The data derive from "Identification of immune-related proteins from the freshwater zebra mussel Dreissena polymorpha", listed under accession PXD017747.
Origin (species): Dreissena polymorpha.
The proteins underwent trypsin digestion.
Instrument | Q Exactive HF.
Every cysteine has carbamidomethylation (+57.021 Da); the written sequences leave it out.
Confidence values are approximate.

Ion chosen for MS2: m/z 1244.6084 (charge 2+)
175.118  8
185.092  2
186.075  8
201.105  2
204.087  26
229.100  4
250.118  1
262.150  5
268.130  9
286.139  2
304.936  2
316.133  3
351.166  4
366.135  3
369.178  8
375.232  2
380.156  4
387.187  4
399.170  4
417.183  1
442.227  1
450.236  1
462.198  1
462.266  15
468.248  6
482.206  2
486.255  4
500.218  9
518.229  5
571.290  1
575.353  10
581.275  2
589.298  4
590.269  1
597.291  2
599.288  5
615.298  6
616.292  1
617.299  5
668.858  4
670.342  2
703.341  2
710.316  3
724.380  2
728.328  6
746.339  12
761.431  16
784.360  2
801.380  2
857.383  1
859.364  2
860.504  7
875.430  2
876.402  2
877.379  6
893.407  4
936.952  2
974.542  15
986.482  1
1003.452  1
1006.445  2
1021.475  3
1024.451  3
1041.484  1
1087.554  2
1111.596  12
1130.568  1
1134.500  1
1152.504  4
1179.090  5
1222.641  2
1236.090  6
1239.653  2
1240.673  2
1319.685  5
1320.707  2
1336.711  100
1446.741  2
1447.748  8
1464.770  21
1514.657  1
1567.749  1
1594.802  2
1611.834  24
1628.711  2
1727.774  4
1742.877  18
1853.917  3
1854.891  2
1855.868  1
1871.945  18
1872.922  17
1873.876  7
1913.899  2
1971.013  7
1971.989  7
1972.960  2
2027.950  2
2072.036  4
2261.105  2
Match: MPSTTVEMFQPQHNVWLSLSR (confidence 99%)
Chemical formula: C110H170N30O32S2 | Calculated monoisotopic mass: 2487.2039 Da | Precursor error: -0.7 ppm | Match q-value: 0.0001 | Protein: Uncharacterized protein (DPMN_131114, A0A9D4H414) | Protein positions: 164-184 | Protein's organism: Dreissena polymorpha | Measured neutral mass: 2487.202 Da
Labelled peaks: y1 = 175.118 | y2 = 262.150 | y3 = 375.232 | y4 = 462.266 | y5 = 575.353 | y6 = 761.431 | y7 = 860.504 | y8 = 974.542 | y9 = 1111.596 | y10 = 1239.653 | y11 = 1336.711 | y11++ = 668.858 | y12 = 1464.770 | y13 = 1611.834 | y14 = 1742.877 | y15 = 1871.945 | y16 = 1971.013 | y17 = 2072.036 | y19++ = 1130.568 | y20++ = 1179.090 | b2 = 229.100 | b3 = 316.133 | b4 = 417.183 | b5 = 518.229 | b6 = 617.299 | b7 = 746.339 | b8 = 877.379 | b9 = 1024.451 | b10 = 1152.504 | b13 = 1514.657 | b14 = 1628.711 | b15 = 1727.774 | b16 = 1913.899 | y10-NH3 = 1222.641 | y11-NH3 = 1319.685 | y12-H2O = 1446.741 | y12-NH3 = 1447.748 | y12-NH3++ = 724.380 | y13-NH3 = 1594.802 | y15-H2O = 1853.917 | y15-NH3 = 1854.891 | b4-H2O = 399.170 | b5-H2O = 500.218 | b6-H2O = 599.288 | b7-H2O = 728.328 | b8-H2O = 859.364 | b9-H2O = 1006.445 | b10-H2O = 1134.500 | a2 = 201.105 | a6 = 589.298 | parent-NH3++ = 1236.090 | internal PS = 185.092 | internal PST-H2O = 268.130 | internal PST = 286.139 | internal PSTT = 387.187 | internal PSTTV = 486.255 | internal PSTTVE = 615.298